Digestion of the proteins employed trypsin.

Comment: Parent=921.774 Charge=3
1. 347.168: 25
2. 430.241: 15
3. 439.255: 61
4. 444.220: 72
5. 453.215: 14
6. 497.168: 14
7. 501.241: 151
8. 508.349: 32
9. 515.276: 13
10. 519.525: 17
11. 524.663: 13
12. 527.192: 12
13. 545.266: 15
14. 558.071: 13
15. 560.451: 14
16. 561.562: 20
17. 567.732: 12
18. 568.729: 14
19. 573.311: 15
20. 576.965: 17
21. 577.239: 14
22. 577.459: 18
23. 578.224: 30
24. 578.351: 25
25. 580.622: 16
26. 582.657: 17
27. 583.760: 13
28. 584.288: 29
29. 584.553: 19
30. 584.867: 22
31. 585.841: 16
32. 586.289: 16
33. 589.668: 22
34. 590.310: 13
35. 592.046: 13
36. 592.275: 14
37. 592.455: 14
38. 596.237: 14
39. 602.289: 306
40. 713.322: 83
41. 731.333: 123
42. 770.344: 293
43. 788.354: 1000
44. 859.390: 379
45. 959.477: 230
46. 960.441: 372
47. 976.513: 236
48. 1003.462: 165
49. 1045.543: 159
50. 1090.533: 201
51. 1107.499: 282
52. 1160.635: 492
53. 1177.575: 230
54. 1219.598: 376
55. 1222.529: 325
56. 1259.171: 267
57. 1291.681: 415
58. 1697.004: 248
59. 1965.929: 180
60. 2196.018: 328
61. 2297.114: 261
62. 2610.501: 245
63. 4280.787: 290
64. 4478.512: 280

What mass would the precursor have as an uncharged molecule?
2762.300 Da, obtained as 3 × (m/z − 1.00728).

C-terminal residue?
Arginine (R)

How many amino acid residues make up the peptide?
Number of residues: 25.

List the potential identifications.
IAPIIDYFNLMSYDFTAGETGPN[+0.9840]GR (good, 95%)

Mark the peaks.
347.168 is y3 | 439.255 is PIID internal | 444.220 is y4 | 497.168 is MSYD internal | 501.241 is y5 | 508.349 is b5 | 602.289 is y6 | 713.322 is y7-H2O | 731.333 is y7 | 770.344 is y8-H2O | 788.354 is y8 | 859.390 is y9 | 960.441 is y10 | 1107.499 is y11 | 1160.635 is b10 | 1222.529 is y12 | 1291.681 is b11